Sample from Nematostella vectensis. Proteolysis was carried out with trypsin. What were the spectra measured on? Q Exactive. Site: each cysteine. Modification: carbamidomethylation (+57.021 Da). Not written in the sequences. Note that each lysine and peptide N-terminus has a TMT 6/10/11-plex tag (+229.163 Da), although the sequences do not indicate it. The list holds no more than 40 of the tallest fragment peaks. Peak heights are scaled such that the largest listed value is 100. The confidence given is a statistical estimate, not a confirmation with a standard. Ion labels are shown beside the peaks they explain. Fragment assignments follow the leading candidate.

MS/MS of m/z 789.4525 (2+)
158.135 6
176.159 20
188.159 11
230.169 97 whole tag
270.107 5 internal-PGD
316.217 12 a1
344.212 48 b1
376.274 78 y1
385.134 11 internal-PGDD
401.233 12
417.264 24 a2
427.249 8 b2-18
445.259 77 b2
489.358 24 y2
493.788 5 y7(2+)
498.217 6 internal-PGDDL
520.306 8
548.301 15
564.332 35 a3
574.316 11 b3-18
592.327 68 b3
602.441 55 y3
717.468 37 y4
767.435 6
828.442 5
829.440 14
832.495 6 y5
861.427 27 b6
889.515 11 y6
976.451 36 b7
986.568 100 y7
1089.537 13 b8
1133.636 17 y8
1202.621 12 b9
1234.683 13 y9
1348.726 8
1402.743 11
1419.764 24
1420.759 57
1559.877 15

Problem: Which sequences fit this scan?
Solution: NTFPGDDLLK
Chance of being right: 99%
Also possible: none

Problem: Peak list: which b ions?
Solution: b1, b2, b3, b6, b7, b8 and b9.

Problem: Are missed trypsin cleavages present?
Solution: Zero missed sites.

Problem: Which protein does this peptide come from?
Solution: VWFA domain-containing protein (NEMVEDRAFT_v1g207953, A7S7E3), residues 6515 to 6524.

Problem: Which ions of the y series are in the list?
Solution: y1, y2, y3, y4, y5, y6, y7, y8 and y9.